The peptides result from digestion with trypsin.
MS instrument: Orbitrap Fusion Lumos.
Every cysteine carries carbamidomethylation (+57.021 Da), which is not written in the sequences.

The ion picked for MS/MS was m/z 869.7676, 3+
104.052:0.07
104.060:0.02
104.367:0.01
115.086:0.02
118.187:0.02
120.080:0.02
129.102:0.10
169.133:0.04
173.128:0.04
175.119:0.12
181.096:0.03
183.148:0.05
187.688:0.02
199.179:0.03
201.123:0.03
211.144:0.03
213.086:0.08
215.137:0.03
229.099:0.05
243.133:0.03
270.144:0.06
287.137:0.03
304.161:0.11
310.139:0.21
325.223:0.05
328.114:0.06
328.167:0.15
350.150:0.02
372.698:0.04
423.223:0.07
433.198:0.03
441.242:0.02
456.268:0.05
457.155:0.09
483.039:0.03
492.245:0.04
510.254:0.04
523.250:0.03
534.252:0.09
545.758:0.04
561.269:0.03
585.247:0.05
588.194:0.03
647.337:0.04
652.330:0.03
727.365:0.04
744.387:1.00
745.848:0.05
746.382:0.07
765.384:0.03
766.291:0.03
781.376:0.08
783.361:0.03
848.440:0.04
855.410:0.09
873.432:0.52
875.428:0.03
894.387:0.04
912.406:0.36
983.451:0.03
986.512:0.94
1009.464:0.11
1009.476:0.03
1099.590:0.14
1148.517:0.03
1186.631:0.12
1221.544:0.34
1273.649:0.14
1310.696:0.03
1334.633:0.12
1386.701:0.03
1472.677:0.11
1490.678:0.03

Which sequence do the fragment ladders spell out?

Charge 3+ and m/z 869.7676 put the neutral mass of the precursor at 2606.281 Da.

y series, read from the C-terminus, beginning at water plus a proton (19.018):
y1 175.119: +156.101 = R
y2 304.161: +129.042 = E
y3 433.198: +129.037 = E
y4 534.252: +101.054 = T
y5 647.337: +113.085 = L/I
y6 744.387: +97.050 = P
y7 873.432: +129.045 = E
y8 986.512: +113.080 = L/I
y9 1099.590: +113.078 = L/I
y10 1186.631: +87.041 = S
y11 1273.649: +87.018 = S
What remains between the final y ion and the whole peptide (MH+)? 1333.64 = a stretch of undetermined residues

With a proton (1.007) as the starting point, the b ladder from the N-terminus reads:
b2 229.099: +228.092 = a gap (could be D + L/I, or E + V, or M + P, or N + N, in either order)
b3 328.167: +99.068 = V
b4 456.268: +128.101 = K
b ion 783.361: +327.093 = a stretch of undetermined residues
b ion 912.406: +129.045 = E
b ion 1009.464: +97.058 = P
b ion 1221.544: +212.080 = a gap (could be D + P, in either order)
b ion 1334.633: +113.089 = L/I

Result: [228.092 Da]VK[327.093 Da]EP[212.080 Da]LSSLLEPLTEER, incomplete where a mass is shown. L = Leu or Ile.

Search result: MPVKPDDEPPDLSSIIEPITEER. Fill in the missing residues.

MP weighs 228.093, for the gap of 228.092.
PDD weighs 327.107, for the gap of 327.093.
PD weighs 212.080, for the gap of 212.080.
Its calculated mass is 2606.279 Da, and the precursor gives 2606.281.

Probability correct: 0.99
Fragment matches:
- 175.119: y1 +R
- 304.161: y2 +E
- 433.198: y3 +E
- 534.252: y4 +T
- 647.337: y5 +I
- 744.387: y6 +P
- 372.698: y6++
- 873.432: y7 +E
- 986.512: y8 +I
- 1099.590: y9 +I
- 1186.631: y10 +S
- 1273.649: y11 +S
- 848.440: y15++
- 229.099: b2 +MP
- 328.167: b3 +V
- 456.268: b4 +K
- 783.361: b7 +PDD
- 912.406: b8 +E
- 1009.464: b9 +P
- 1221.544: b11 +PD
- 1334.633: b12 +L
- 287.137: y2-NH3
- 727.365: y6-NH3
- 855.410: y7-H2O
- 894.387: b8-H2O
- 1490.678: b14-H2O
- 745.848: b14-H2O++
- 173.128: int LS-CO
- 183.148: int PI-CO
- 201.123: int LS
- 211.144: int PI
- 213.086: int PD
- 215.137: int IT
- 243.133: int IE
- 310.139: int PPD
- 325.223: int PVK
- 328.114: int PDD
- 423.223: int PPDL
- 457.155: int PDDE
- 510.254: int PPDLS
- 652.330: int PVKPDD
- 104.052: immonium M